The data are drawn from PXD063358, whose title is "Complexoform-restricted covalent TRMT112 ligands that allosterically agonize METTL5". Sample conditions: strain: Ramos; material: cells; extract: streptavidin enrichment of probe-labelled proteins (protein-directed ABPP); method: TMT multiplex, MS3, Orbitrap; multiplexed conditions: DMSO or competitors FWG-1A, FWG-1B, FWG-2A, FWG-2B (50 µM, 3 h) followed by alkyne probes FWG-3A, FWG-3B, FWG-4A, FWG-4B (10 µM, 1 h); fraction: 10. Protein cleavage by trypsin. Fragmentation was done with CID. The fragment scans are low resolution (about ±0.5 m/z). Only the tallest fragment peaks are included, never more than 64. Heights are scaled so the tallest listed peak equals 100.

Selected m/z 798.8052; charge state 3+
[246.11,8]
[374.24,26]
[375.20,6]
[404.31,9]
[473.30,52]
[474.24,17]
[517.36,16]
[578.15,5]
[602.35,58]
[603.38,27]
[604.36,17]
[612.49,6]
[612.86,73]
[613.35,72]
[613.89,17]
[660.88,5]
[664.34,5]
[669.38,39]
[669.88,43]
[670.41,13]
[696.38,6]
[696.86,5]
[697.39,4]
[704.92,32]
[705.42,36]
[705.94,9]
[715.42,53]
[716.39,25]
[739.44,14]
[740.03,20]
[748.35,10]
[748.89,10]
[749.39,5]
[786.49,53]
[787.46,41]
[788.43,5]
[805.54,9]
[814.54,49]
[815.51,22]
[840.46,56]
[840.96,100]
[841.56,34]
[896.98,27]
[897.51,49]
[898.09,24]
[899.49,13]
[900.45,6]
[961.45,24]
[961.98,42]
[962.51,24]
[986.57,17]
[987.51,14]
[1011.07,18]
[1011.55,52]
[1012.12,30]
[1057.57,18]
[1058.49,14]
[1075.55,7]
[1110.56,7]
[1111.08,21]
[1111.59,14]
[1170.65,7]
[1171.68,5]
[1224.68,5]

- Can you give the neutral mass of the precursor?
  The expression (m/z − 1.00728) × 3 evaluates to 2393.394 Da.

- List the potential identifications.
  [+304.2071]-VLSPLPAGNALASLALEVQAR
P(correct): 0.99

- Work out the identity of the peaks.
  - y2, 246.11
- y3, 374.24
- y3 isotope, 375.20
- b1, 404.31
- y4, 473.30
- y4 isotope, 474.24
- b2, 517.36
- y5, 602.35
- y5 isotope, 603.38
- y12-H2O 2+, 612.49
- b10 2+, 612.86
- b11 2+, 669.88
- b12 2+, 705.42
- y6, 715.42
- y6 isotope, 716.39
- b13-H2O 2+, 739.44
- b13 2+, 748.35
- y7, 786.49
- b5, 814.54
- b5 isotope, 815.51
- b15 2+, 840.96
- b16 2+, 897.51
- y8, 899.49
- y8 isotope, 900.45
- b17 2+, 961.98
- y9, 986.57
- y9 isotope, 987.51
- b18 2+, 1011.55
- y10, 1057.57
- y10 isotope, 1058.49
- b20 2+, 1111.08
- y11, 1170.65
- y11 isotope, 1171.68

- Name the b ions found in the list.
  b1, b2, b5, b10, b11, b12, b13, b15, b16, b17, b18 and b20.

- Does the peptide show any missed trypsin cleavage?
  Count: 0.

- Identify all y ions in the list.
  y2, y3, y4, y5, y6, y7, y8, y9, y10 and y11.